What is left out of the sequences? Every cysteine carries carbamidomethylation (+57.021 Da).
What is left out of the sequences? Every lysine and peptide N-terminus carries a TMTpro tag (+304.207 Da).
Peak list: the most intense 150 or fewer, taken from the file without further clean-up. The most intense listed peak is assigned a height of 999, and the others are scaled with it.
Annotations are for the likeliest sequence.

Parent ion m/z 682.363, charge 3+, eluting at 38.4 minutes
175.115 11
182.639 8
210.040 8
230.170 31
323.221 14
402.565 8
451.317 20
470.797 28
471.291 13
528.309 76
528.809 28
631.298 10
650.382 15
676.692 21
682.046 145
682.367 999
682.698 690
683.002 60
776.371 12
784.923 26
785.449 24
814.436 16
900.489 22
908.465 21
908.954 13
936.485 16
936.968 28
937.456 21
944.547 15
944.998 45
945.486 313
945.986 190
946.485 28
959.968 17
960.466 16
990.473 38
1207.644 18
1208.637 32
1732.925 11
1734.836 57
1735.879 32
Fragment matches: 451.32 y1, 470.80 y5(2+), 528.31 y6(2+), 784.92 y11(2+), 776.37 b5, 990.47 b7, 631.30 b9(2+), 676.69 p-17(3+), 682.37 p(3+), 528.81 y6(2+) iso1, 682.70 p(3+) iso1
Candidate sequences:
  GDNNAVDDRGLYK (confidence 0.99)
Mods: only the fixed ones
Bond coverage: 6 of 12
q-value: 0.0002
Stretches of unproven order: G1-D2, N3-A5, V6-D7, G10-Y12

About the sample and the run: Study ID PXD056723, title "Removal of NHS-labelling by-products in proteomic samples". Species in the dataset: Homo sapiens and Bos taurus. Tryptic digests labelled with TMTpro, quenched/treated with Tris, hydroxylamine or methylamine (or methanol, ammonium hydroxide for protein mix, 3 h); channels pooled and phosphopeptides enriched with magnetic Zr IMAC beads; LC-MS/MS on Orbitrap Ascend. Sample details: strain: Expi293; material: cell line tryptic peptides; treatment: Tris quench. Proteolysis was carried out with trypsin. Acquisition: HCD on Orbitrap Ascend.